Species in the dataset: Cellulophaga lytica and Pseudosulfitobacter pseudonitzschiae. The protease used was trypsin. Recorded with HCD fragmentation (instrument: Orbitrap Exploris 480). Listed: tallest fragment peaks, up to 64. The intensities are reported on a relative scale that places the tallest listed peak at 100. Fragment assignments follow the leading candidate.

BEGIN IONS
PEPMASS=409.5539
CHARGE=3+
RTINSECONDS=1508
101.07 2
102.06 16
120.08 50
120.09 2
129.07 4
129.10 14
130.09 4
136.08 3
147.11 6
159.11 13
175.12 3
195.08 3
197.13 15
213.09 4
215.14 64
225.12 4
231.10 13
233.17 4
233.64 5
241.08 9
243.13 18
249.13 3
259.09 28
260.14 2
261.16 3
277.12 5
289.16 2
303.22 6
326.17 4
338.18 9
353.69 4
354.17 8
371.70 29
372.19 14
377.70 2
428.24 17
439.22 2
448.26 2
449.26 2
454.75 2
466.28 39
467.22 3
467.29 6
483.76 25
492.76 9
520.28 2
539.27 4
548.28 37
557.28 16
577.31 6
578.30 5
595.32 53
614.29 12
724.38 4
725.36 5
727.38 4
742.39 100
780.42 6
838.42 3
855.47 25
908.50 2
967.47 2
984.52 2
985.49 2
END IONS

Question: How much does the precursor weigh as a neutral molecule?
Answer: Multiplying (m/z − 1.00728) by 3 gives a neutral mass of 1225.640 Da.

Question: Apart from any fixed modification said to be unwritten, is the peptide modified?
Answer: No, there is none to report.

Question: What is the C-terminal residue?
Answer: That is lysine (K).

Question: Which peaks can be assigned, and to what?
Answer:
| m/z | ion |
|---|---|
| 147.11 | y1 +K |
| 303.22 | y2 +R |
| 466.28 | y3 +Y |
| 233.64 | y3^2 |
| 595.32 | y4 +E |
| 742.39 | y5 +F |
| 371.70 | y5^2 |
| 855.47 | y6 +I |
| 428.24 | y6^2 |
| 984.52 | y7 +E |
| 492.76 | y7^2 |
| 557.28 | y8^2 +E |
| 243.13 | b2 +LE |
| 129.10 | y1-H2O |
| 130.09 | y1-NH3 |
| 577.31 | y4-H2O |
| 289.16 | y4-H2O^2 |
| 724.38 | y5-H2O |
| 725.36 | y5-NH3 |
| 483.76 | y7-H2O^2 |
| 548.28 | y8-H2O^2 |
| 225.12 | b2-H2O |
| 354.17 | b3-H2O |
| 215.14 | a2 |
| 231.10 | internal-EE-CO |
| 233.17 | internal-IF-CO |
| 241.08 | internal-EE-H2O |
| 249.13 | internal-FE-CO |
| 259.09 | internal-EE |
| 261.16 | internal-IF |
| 277.12 | internal-FE |
| 102.06 | imm. E |
| 120.08 | imm. F |
| 136.08 | imm. Y |

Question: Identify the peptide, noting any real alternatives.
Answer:
* LEEIFEYRK (prob. 0.99)

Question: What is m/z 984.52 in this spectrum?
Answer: mz=984.52; ion=y7; description=the last 7 residues (EIFEYRK), charge 1+